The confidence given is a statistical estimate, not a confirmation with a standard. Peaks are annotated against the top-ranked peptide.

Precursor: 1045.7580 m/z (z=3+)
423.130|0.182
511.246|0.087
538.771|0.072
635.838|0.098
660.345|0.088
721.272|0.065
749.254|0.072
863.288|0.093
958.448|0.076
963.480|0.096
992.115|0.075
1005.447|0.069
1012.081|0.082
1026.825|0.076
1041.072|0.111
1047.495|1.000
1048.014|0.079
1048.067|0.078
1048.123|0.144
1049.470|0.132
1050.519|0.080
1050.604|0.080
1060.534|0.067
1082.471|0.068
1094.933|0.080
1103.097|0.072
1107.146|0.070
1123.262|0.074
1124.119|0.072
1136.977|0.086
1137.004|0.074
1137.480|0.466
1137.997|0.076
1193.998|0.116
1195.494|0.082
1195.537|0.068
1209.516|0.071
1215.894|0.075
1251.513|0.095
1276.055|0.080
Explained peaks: y8 958.448, y18 2+ 1136.977, y19 2+ +N 1193.998, b3 +FC[+57.0215]D 423.130, b5 +YY 749.254, b6 +N 863.288
Match: FC[+57.0215]DYYNPEGQC[+57.0215]EWHYQPC[+57.0215]GVPC[+57.0215]LR (low)
Precursor neutral mass: 3134.252 Da

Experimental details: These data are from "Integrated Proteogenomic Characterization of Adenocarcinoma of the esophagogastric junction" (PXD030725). The material is from Homo sapiens. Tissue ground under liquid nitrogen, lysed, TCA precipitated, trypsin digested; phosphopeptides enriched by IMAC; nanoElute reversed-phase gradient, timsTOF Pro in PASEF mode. Experimental condition: material: esophagogastric junction tissue. Cleavage enzyme: trypsin.